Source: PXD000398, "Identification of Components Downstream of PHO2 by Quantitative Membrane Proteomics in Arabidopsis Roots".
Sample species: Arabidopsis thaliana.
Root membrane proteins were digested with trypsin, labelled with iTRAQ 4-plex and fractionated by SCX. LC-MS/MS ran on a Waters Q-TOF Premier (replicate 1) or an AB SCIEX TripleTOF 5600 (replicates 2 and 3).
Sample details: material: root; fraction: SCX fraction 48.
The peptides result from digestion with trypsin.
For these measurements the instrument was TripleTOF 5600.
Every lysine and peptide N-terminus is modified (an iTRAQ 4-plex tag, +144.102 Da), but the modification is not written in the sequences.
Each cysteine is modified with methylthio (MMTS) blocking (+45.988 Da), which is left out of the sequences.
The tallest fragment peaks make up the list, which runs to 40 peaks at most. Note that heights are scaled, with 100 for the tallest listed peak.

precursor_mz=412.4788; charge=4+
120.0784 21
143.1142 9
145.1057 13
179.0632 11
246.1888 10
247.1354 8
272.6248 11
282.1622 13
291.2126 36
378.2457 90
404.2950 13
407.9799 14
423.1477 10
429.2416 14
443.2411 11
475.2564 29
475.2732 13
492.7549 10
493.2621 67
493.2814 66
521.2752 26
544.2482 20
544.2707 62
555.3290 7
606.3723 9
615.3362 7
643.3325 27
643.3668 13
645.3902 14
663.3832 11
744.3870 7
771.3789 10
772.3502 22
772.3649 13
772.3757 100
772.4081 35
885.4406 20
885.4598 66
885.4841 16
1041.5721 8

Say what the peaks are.
291.2126: y1
378.2457: y2
493.2814: y3
663.3832: y5
429.2416: b2
544.2707: b3
643.3325: b4
772.3757: b5
885.4598: b6
443.2411: b6^2
521.2752: b8^2
475.2564: y3-H2O
615.3362: a4
407.9799: parent-H2O^4
120.0784: immonium F

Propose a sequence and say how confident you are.
HFDVELVGLDSK (99%)

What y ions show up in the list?
y1, y2, y3 and y5.

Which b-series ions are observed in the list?
b2, b3, b4, b5, b6 and b8.

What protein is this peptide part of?
Probable glycosyltransferase STELLO1 (STL1, O22943), residues 218 to 229; it is shared, with other genes numbering 2.

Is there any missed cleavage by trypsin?
No site was missed.